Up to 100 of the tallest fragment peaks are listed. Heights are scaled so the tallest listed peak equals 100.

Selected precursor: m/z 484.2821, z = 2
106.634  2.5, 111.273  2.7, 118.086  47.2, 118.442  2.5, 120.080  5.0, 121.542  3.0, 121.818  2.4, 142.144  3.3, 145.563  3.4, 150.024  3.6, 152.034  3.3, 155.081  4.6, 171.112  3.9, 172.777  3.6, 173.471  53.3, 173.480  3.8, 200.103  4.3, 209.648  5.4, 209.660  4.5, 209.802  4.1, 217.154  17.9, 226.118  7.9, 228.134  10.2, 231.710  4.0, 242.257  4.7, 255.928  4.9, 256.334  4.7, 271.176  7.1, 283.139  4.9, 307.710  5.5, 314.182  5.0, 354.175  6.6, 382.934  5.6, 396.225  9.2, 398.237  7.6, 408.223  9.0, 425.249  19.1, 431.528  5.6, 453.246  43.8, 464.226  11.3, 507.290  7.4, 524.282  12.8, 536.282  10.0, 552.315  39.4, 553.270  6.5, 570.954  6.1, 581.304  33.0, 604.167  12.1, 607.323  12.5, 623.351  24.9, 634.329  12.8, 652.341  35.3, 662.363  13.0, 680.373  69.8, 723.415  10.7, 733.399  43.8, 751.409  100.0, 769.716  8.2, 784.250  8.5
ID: GPGAAVVAGAVV
P(correct): 99%
Mods: none
Theoretical neutral mass: 966.5498 Da
Mass error: -0.2 ppm
Intensity explained: 58%
Bonds covered: 9 of 11
Organism: Homo sapiens
Order not fixed by the main ion series: G1-P2, G3-A4
Annotation:
118.09,y(1)
217.15,y(2)
155.08,b(2)
283.14,b(4)
354.18,b(5)
453.25,b(6)
552.32,b(7)
623.35,b(8)
680.37,b(9)
751.41,b(10)
662.36,b(9)-18
733.40,b(10)-18
425.25,a(6)
723.42,a(10)
171.11,int. AV
200.10,int. GAA
226.12,int. PGA
228.13,int. VAG
396.23,int. PGAAV

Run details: The sample derives from Homo sapiens. Sample conditions: material: B lymphoblastoid cells (EBV-transformed), HLA-DQ8 immunopurified peptides; extract: anti-HLA-DQ immunoaffinity, acid elution. Which protease was used? None; the peptides were measured undigested. Tandem mass spectra were obtained on Orbitrap Fusion.